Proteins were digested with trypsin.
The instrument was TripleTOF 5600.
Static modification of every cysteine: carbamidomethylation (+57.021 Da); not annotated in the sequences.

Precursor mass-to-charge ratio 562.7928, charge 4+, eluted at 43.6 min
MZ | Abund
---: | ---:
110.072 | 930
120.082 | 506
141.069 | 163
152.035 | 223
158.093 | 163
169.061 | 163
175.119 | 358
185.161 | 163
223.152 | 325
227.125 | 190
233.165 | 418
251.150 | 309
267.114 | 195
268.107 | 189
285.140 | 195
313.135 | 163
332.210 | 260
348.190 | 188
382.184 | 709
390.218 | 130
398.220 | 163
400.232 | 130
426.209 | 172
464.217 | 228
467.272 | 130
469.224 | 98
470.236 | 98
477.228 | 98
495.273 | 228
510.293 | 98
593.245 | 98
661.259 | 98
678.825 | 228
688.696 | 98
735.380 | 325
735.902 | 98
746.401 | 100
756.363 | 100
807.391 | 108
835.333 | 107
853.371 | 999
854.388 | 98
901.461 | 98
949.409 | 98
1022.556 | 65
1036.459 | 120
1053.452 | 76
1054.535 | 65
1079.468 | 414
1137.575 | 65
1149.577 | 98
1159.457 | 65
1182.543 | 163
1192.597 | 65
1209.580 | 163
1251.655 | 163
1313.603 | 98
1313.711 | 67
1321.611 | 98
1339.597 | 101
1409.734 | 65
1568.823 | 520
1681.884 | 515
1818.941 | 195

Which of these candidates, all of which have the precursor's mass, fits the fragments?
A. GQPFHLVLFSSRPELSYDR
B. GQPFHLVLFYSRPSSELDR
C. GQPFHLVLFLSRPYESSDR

GQPFHLVLFLSRPYESSDR (C).

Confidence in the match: high, 99%
Fragment assignments:
175.119 y1
464.217 y4
593.245 y5
853.371 y7
1209.580 y10
678.825 y11++
735.380 y12++
1568.823 y13
1681.884 y14
1818.941 y15
390.218 b7++
1079.468 y9-NH3
901.461 y15-NH3++
169.061 b2-NH3
1022.556 b9-NH3
158.093 a2
251.150 internal HL
348.190 internal FLS
398.220 internal FHL
495.273 internal PFHL
110.072 immonium H
120.082 immonium F